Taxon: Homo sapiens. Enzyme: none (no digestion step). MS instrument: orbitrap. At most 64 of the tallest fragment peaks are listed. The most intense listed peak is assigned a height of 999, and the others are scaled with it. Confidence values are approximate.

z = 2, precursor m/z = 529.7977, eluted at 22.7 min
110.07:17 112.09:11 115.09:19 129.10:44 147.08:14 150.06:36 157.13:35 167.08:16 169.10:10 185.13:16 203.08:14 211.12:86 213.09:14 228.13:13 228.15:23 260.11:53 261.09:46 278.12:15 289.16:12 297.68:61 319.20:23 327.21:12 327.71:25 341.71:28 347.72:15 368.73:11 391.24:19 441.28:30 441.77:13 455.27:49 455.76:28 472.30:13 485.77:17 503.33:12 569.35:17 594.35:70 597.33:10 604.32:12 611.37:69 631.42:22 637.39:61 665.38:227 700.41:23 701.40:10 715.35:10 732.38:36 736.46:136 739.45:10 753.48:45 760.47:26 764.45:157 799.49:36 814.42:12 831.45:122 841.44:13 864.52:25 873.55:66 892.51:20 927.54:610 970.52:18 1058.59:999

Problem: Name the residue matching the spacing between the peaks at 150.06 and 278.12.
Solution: The gap is 128.06, which matches glutamine (Q), residue mass 128.06.

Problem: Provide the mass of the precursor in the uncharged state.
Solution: (m/z − 1.00728) × 2 = 1057.581 Da.

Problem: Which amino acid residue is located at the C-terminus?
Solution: Residue: methionine (M).

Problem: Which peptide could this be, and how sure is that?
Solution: ARVQRAVQM (confidence 0.99)

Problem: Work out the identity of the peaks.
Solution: 150.06 [y1], 278.12 [y2], 604.32 [y5], 732.38 [y6], 831.45 [y7], 228.15 [b2], 327.21 [b3], 455.27 [b4], 611.37 [b5], 341.71 [b6++], 391.24 [b7++], 260.11 [y2-H2O], 261.09 [y2-NH3], 715.35 [y6-NH3], 814.42 [y7-NH3], 970.52 [y8-NH3], 485.77 [y8-NH3++], 211.12 [b2-NH3], 594.35 [b5-NH3], 297.68 [b5-NH3++], 665.38 [b6-NH3], 764.45 [b7-NH3], 892.51 [b8-NH3], 1058.59 [parent], 112.09 [imm. R-NH3]